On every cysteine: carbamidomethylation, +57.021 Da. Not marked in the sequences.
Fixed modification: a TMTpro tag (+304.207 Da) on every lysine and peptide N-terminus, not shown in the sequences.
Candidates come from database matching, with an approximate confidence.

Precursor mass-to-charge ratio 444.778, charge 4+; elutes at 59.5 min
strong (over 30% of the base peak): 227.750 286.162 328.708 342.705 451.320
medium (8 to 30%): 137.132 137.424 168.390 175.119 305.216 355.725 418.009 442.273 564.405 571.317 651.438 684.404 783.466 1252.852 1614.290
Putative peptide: HEIVQTLSLK
Assignment confidence: very strong, 99%
Alternatives: none
Mods: only the fixed ones
Chemical formula: C68[13C]14H140N16[15N]4O22
Cleavages seen: 7 of 9
Protein: Methanethiol oxidase (SELENBP1, Q13228)
Protein's organism: Homo sapiens
Observed mass: 1775.083 Da
Fragment ions:
b2++	286.162
tag ion	305.216
b3++	342.705
b1	442.273
y1	451.320
y2	564.405
b2	571.317
y3	651.438
b3	684.404
b4	783.466

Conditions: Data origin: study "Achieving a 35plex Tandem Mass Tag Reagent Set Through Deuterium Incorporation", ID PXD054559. The material is from Homo sapiens. Sample conditions: material: cells. Proteins were cut into peptides with trypsin. Fragmentation technique: HCD.